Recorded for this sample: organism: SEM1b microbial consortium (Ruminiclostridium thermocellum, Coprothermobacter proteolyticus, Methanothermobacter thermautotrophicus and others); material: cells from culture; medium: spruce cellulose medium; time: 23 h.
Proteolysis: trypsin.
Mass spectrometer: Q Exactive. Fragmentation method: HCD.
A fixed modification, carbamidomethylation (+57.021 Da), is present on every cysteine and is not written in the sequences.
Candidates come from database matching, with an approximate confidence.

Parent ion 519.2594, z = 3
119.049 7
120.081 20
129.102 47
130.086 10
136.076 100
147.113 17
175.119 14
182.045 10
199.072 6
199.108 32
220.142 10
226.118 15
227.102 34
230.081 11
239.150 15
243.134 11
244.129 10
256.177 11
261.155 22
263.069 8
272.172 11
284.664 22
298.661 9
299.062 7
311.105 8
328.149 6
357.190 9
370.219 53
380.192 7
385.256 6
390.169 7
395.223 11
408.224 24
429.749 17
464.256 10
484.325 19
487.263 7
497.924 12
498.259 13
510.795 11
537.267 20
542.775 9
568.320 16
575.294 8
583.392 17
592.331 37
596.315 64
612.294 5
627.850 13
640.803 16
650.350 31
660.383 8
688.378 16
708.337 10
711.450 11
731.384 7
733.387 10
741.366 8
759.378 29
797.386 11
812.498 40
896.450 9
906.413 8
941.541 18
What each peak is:
mz,ion
120.081,b2-NH3++
129.102,y1-H2O+
130.086,y1-NH3+
136.076,imm Y
147.113,y1+
199.108,int PE-CO
227.102,int PE
239.150,b2-NH3+
243.134,int LE
244.129,y2-NH3+
256.177,b2+
261.155,y2+
298.661,b5++
311.105,int YM(ox)
370.219,b3+
380.192,b6++
390.169,int M(ox)LE
408.224,y3+
497.924,p-CH4SO+++
498.259,p-CH4SO+++ 13C
537.267,y4+
568.320,a5+
596.315,b5+
650.350,y5+
731.384,a6+
733.387,y6-CH4SO+
741.366,b6-H2O+
759.378,b6+
797.386,y6+
896.450,y7-CH4SO+
906.413,b7+
Candidates, best first:
1. VRNPEYM(ox)LEFNK, probability 0.99
Formula: C69H106N18O21S | Calculated mass: 1554.7501 Da | Error: +4.0 ppm | Share of listed intensity explained: 61% | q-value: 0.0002 | Protein match: Trk system potassium uptake protein TrkA (Cthe_3183, A3DK99) | Taxon: Acetivibrio thermocellus | Observed mass: 1554.756 Da | Residues whose order the peaks leave open: V1-R2, P4-E5